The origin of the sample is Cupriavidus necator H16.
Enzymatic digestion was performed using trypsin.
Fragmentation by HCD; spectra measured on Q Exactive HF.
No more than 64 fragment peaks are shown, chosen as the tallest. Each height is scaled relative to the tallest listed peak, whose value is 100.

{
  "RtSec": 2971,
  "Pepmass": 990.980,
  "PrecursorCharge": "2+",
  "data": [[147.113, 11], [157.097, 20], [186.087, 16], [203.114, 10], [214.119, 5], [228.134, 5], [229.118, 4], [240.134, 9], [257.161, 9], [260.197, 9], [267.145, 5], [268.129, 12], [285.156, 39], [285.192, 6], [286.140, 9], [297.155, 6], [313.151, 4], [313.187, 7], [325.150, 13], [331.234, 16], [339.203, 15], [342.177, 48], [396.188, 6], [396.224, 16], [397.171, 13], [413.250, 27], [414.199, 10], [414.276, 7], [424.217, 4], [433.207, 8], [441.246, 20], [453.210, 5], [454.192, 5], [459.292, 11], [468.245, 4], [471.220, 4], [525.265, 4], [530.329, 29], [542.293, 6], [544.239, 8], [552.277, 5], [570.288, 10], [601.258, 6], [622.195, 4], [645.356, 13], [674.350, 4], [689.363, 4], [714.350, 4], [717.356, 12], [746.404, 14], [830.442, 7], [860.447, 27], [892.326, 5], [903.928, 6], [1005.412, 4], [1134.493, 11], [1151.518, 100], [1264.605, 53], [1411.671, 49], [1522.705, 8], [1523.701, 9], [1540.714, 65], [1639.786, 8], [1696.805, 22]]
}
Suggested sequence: GVQGVEFIC(cam)MNTDAQALK
Chance of being right: 99%
Modifications: carbamidomethylation on C9
Chemical formula: C84H137N23O28S2
Intensity explained: 83%
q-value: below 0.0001
Ion assignments: {"1151.518": "y10", "1540.714": "y13", "1264.605": "y11", "1411.671": "y12", "342.177": "b4", "285.156": "b3", "530.329": "y5", "413.250": "a5", "860.447": "y8", "1696.805": "y15", "441.246": "b5", "157.097": "b2", "186.087": "internal-QG", "331.234": "y3", "746.404": "y7", "645.356": "y6", "325.150": "b4-NH3", "268.129": "b3-NH3", "717.356": "b7", "459.292": "y4", "147.113": "y1", "1134.493": "y10-NH3", "414.199": "internal-QGVE", "570.288": "b6", "260.197": "y2", "1523.701": "y13-H2O 13C", "286.140": "internal-GVE", "257.161": "a3", "433.207": "internal-GVEF", "1522.705": "y13-H2O", "1639.786": "y14", "313.187": "internal-QAL", "830.442": "b8", "903.928": "y16-H2O 2+", "542.293": "a6", "228.134": "internal-VQ", "267.145": "b3-H2O", "552.277": "b6-H2O", "424.217": "b5-NH3", "229.118": "internal-VE", "689.363": "a7"}